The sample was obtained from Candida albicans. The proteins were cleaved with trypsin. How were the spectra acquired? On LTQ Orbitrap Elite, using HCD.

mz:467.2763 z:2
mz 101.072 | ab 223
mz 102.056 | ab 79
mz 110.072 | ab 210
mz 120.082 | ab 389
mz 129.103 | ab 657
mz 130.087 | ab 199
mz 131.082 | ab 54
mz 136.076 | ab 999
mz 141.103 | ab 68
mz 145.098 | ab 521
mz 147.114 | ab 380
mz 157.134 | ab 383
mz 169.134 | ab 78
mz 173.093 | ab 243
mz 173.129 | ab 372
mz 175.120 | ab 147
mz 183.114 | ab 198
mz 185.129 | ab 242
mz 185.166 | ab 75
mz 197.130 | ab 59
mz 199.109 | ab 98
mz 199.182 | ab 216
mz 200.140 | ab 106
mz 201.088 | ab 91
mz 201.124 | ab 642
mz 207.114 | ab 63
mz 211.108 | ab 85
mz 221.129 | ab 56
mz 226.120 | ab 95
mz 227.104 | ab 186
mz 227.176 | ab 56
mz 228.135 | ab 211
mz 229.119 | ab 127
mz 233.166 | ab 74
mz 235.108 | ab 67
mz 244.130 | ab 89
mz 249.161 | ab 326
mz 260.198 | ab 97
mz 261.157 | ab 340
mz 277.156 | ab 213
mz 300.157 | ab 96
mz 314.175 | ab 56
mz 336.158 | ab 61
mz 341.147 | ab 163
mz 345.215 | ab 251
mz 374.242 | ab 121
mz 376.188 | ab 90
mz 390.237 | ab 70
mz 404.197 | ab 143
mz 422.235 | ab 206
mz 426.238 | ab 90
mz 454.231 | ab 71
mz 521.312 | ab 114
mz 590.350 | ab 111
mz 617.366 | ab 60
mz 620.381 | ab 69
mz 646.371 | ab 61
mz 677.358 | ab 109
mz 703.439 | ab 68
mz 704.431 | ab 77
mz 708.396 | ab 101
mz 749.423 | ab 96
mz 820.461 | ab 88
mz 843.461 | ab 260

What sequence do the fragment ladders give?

The precursor sits at m/z 467.2763 with charge 2+, so the neutral mass is 932.538 Da.

y ions read from the C-terminal end; the starting point is water plus a proton (19.018):
y1 147.114: +128.096 = K
y2 261.157: +114.043 = N
y3 374.242: +113.085 = L/I
y4 521.312: +147.070 = F
y5 620.381: +99.069 = V
y6 749.423: +129.042 = E
y7 820.461: +71.038 = A
The whole peptide (MH+) lies 113.08 above the last y ion, matching L/I

b series | from N-terminus | start H+ (1.007):
b2 185.129: +184.122 = a gap that may be A + L/I (this step gives no order)
b3 314.175: +129.046 = E

The peptide assignment is LAEVFINK, for which the calculated mass is 932.533 Da. The ladders do not distinguish L from I.

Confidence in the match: very high
Peak labels: 102.056 is Imm-E, 120.082 is Imm-F, 129.103 is y1-18, 130.087 is y1-17, 147.114 is y1, 157.134 is a2, 185.129 is b2, 244.130 is y2-17, 261.157 is y2, 300.157 is int(AEV), 314.175 is b3, 374.242 is y3, 376.188 is int(EVF), 521.312 is y4, 620.381 is y5, 749.423 is y6, 820.461 is y7